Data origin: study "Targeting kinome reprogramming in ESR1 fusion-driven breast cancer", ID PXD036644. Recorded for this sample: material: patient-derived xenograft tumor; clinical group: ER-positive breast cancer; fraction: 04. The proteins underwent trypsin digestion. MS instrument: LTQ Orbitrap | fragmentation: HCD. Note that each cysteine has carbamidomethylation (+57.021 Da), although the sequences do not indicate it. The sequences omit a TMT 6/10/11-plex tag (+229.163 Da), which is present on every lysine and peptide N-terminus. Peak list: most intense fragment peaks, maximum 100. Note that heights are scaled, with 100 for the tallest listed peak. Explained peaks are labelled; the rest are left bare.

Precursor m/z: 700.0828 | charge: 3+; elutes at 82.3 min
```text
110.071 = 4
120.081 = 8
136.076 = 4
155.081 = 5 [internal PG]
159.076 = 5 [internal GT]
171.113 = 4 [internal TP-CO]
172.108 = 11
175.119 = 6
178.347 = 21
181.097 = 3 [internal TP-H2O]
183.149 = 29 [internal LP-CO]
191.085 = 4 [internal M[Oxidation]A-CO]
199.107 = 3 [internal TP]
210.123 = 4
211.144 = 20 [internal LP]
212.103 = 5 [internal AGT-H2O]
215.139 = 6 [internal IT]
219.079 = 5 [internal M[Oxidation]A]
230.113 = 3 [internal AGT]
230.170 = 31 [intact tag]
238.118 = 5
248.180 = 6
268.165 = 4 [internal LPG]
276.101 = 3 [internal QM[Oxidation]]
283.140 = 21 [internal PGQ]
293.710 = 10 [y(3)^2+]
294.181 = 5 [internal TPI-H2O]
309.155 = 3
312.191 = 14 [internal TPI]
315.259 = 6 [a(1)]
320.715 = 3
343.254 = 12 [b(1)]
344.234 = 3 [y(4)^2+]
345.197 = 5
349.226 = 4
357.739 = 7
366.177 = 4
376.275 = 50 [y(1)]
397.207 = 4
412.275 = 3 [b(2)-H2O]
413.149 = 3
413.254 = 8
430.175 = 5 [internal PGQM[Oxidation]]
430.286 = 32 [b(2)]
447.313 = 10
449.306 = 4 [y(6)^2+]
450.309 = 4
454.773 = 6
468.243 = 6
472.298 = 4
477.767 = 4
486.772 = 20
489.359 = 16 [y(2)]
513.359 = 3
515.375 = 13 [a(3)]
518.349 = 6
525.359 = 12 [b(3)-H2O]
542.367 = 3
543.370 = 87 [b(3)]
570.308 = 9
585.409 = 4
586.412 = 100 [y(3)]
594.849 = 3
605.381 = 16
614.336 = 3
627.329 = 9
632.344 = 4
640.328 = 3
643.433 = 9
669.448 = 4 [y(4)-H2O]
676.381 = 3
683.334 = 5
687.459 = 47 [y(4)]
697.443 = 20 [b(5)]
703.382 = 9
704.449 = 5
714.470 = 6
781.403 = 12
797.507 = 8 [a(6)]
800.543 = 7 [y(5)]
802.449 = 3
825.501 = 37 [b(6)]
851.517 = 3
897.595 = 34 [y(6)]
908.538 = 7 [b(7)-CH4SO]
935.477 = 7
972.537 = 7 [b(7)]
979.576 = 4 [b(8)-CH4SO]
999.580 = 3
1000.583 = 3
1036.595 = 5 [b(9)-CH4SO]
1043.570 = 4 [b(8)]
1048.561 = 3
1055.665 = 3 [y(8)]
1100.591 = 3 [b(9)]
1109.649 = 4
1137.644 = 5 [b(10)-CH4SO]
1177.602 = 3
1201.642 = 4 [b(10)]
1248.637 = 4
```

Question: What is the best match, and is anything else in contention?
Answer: ISLPGQM[Oxidation]AGTPITPLK (almost certain)
Likely co-fragmented peptide: DPQGPGPGLEAFVSAAK/3 at m/z 700.38, with 447.313 y(2), 518.349 y(3), 570.308 b(3), 605.381 y(4), 627.329 b(4), 704.449 y(5), 781.403 b(6), 851.517 y(6), 935.477 b(8), 1048.561 b(9), 1177.602 b(10), 1248.637 b(11)